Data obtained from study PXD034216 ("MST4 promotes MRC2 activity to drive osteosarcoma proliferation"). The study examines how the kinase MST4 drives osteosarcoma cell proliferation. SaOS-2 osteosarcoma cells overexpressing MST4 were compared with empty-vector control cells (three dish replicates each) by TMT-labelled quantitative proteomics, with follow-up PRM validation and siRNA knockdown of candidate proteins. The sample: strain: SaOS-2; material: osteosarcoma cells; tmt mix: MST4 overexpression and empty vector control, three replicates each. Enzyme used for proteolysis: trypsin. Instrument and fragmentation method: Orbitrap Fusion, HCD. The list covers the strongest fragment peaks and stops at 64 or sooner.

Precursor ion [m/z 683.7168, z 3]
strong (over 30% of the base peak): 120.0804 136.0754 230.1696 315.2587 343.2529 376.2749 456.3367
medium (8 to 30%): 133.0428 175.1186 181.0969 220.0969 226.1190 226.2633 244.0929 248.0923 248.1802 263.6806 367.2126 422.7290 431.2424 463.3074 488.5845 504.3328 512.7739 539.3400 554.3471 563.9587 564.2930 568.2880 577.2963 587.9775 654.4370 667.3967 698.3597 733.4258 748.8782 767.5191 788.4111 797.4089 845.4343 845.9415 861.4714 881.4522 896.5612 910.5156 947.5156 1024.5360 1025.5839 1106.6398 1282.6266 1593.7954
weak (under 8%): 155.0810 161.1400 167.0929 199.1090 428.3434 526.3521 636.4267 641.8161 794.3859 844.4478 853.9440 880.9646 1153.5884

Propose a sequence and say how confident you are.
[+229.1629]-IIPTLEEYQH[+57.0215]YK[+229.1629] - 90%

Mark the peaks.
whole tag: 230.17
b1: 343.25
b2: 456.34
y1: 376.27
imm. Y: 136.08
a1: 315.26
y10++: 797.41
y5++: 512.77
y3: 733.43
y2: 539.34
y4-NH3++: 422.73
b4: 654.44
y4++: 431.24
y4: 861.47
y6++: 577.30
y3++: 367.21
y5: 1024.54
PT-H2O internal: 181.10
y11-NH3++ M+1: 845.94
y10: 1593.80
b6: 896.56
y8++: 698.36
b5: 767.52
y11-NH3++: 845.43
y7: 1282.63
y10-H2O++: 788.41
y9++: 748.88
y6-H2O++: 568.29
y7++: 641.82
b4-H2O: 636.43
y4-NH3: 844.45
y6: 1153.59
a2: 428.34
y11++: 853.94
PT internal: 199.11